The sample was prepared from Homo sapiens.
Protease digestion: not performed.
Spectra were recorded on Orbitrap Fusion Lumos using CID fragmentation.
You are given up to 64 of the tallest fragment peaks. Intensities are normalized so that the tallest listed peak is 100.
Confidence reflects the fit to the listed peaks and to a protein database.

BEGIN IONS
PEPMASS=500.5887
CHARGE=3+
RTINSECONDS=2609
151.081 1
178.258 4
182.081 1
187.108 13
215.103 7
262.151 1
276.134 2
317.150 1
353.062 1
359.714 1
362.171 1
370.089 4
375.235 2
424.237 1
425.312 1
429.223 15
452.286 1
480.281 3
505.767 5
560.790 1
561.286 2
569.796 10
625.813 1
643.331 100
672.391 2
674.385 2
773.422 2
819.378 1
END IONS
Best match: DVFQYETNKVTR, probability 99%
Monoisotopic mass: 1498.7416 Da
Precursor error: +1.8 ppm
Matched intensity: 86%
Protein match: P2X purinoceptor 7 (P2RX7, Q99572)
Species: Homo sapiens
Matched peaks: 375.235 [y3] | 359.714 [y6 2+] | 424.237 [y7 2+] | 505.767 [y8 2+] | 569.796 [y9 2+] | 643.331 [y10 2+] | 429.223 [y10 3+] | 215.103 [b2] | 362.171 [b3] | 560.790 [y9-H2O 2+] | 561.286 [y9-NH3 2+] | 187.108 [a2] | 276.134 [internal FQ]